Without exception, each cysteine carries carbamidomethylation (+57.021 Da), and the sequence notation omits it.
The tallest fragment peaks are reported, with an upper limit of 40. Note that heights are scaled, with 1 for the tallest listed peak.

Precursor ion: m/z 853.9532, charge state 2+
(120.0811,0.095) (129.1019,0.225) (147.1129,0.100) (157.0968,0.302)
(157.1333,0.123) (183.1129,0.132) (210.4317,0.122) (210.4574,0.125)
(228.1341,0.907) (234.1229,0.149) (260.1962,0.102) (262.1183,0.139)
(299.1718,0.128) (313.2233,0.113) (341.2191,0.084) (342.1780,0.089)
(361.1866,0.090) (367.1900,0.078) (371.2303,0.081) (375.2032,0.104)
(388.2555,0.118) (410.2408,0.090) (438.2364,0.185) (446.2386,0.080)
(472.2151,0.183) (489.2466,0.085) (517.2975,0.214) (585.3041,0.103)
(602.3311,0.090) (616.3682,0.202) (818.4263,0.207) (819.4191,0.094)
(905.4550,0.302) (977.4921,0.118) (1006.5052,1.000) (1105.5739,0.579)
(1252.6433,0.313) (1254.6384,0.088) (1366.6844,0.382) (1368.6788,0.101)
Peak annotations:
| m/z | ion |
|---|---|
| 147.11 | y1 |
| 260.20 | y2 |
| 388.26 | y3 |
| 517.30 | y4 |
| 616.37 | y5 |
| 818.43 | y7 |
| 905.46 | y8 |
| 1006.51 | y9 |
| 1105.57 | y10 |
| 1252.64 | y11 |
| 1366.68 | y12 |
| 157.10 | b2 |
| 228.13 | b3 |
| 341.22 | b4 |
| 602.33 | b6 |
| 371.23 | y3-NH3 |
| 438.24 | b5-NH3 |
| 585.30 | b6-NH3 |
| 129.10 | a2 |
| 313.22 | a4 |
| 234.12 | int. NF-CO |
| 262.12 | int. NF |
| 299.17 | int. AIN |
| 361.19 | int. NFV |
| 375.20 | int. INF |
| 446.24 | int. AINF |
| 120.08 | Imm-F |
Candidates, best first:
- GVAINFVTSSDVEQLK: 99%
PTMs: none
Elemental formula: C75H123N19O26
Calculated monoisotopic mass: 1705.8887 Da
Bonds covered: 13 of 15
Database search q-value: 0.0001
Precursor neutral mass: 1705.892 Da
Stretches of unproven order: G1-V2, S10-D11

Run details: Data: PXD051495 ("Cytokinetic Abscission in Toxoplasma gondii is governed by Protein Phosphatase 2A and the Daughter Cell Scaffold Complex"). The sample originates from Toxoplasma gondii. Proteolysis: trypsin. Tandem mass spectra were obtained on Q Exactive HF.